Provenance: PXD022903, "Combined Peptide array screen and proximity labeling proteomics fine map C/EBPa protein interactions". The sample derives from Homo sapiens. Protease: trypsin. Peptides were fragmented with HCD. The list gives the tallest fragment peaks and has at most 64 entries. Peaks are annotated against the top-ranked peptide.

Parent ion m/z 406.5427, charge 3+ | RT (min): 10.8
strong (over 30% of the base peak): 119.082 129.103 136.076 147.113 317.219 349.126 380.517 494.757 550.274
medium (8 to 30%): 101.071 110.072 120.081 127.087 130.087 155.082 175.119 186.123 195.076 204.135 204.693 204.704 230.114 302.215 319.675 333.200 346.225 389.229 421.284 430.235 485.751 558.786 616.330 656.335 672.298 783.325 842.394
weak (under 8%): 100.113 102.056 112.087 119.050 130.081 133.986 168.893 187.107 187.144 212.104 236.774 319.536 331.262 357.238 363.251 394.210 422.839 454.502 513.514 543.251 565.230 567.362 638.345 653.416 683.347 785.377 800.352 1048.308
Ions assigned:
y1 +K 147.113
y2 +G 204.135
y3 +L 317.219
y6 +PSD 616.330
y8^2 +SR 430.235
y9^2 +E 494.757
y10^2 +Q 558.786
b2 +TQ 230.114
y1-H2O 129.103
y1-NH3 130.087
y2-H2O 186.123
y2-NH3 187.107
y9-H2O^2 485.751
y10-NH3^2 550.274
b2-H2O 212.104
imm(Q) 101.071
imm(E) 102.056
imm(R-NH3) 112.087
Likeliest peptide: TQESRPSDLGK
P(correct): 99%
Mods: none
Formula: C49H84N16O20
Calculated monoisotopic mass: 1216.6048 Da
Precursor error: +1.2 ppm
Explained intensity: 43%
Backbone bonds with an ion: 7 of 10
Source protein: Phosphatidylinositol 3,4,5-trisphosphate 5-phosphatase 1 (INPP5D, Q92835)
Protein positions: 988-998
Precursor neutral mass: 1216.606 Da